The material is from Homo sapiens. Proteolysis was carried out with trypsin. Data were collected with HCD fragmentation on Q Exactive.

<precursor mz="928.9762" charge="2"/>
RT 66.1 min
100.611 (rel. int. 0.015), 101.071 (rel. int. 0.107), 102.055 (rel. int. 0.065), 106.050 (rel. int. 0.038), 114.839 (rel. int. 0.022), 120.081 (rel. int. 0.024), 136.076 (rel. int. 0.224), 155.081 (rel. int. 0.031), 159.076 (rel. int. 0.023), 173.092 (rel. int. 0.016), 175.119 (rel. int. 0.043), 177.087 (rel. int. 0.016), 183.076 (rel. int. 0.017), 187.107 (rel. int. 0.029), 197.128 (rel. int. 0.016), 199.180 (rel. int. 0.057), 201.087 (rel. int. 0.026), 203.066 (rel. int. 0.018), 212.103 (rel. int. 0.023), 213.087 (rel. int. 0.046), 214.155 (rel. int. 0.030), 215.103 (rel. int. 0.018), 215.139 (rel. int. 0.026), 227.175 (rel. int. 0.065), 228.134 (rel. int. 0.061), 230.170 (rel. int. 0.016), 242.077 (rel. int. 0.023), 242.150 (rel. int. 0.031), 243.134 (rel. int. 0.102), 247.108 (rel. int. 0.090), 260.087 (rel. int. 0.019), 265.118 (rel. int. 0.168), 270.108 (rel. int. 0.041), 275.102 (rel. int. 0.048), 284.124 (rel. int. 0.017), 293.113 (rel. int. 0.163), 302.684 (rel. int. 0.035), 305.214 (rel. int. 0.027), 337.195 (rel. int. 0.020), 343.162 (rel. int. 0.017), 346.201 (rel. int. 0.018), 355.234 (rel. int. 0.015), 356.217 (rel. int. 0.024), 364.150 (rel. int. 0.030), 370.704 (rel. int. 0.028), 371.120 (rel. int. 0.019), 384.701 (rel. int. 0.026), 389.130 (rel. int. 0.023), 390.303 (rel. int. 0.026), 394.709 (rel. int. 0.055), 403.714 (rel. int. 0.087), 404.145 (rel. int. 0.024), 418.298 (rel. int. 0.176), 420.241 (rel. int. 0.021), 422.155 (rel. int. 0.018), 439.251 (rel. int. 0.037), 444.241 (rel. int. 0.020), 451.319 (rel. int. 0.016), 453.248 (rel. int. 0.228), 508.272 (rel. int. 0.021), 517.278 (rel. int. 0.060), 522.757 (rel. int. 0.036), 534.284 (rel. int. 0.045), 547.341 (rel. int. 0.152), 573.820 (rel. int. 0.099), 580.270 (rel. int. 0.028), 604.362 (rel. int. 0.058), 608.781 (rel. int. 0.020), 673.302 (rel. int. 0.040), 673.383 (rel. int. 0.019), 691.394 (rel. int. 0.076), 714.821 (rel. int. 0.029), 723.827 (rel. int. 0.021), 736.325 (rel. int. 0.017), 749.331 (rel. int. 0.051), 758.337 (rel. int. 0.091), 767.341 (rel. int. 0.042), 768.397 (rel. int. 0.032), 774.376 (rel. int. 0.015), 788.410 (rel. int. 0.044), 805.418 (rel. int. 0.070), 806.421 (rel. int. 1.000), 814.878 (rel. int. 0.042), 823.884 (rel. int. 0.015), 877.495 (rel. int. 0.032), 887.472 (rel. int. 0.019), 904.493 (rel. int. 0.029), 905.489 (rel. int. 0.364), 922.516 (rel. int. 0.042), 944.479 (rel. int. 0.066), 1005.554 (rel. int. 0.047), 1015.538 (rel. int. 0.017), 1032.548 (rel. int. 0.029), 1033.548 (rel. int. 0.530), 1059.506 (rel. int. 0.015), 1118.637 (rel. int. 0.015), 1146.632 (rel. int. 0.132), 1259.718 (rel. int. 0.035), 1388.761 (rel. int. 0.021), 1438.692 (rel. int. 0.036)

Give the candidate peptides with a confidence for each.
(tmtpro)-LEGSDVQLLEYEAS
How sure: almost certain

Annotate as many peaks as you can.
106.050 = y1 | 177.087 = y2 | 418.298 = b1 | 547.341 = b2 | 604.362 = b3 | 691.394 = b4 | 806.421 = b5 | 905.489 = b6 | 1033.548 = b7 | 1146.632 = b8 | 1259.718 = b9 | 1388.761 = b10 | 159.076 = y2-H2O | 673.383 = b4-H2O | 788.410 = b5-H2O | 887.472 = b6-H2O | 1015.538 = b7-H2O | 390.303 = a1 | 877.495 = a6 | 1005.554 = a7 | 1118.637 = a8 | 173.092 = internal-EA-CO | 183.076 = internal-EA-H2O | 187.107 = internal-DV-CO | 199.180 = internal-LL-CO | 201.087 = internal-EA | 203.066 = internal-SD | 214.155 = internal-QL-CO | 215.103 = internal-DV | 215.139 = internal-LE-CO | 227.175 = internal-LL | 228.134 = internal-VQ | 242.077 = internal-GSD-H2O | 242.150 = internal-QL | 243.134 = internal-LE | 260.087 = internal-GSD | 265.118 = internal-EY-CO | 275.102 = internal-EY-H2O | 293.113 = internal-EY | 343.162 = internal-DVQ | 355.234 = internal-QLL | 356.217 = internal-LLE | 364.150 = internal-YEA | 389.130 = internal-EGSD | 404.145 = internal-EYE-H2O | 422.155 = internal-EYE | 101.071 = Imm-Q | 102.055 = Imm-E | 136.076 = Imm-Y | 305.214 = whole tag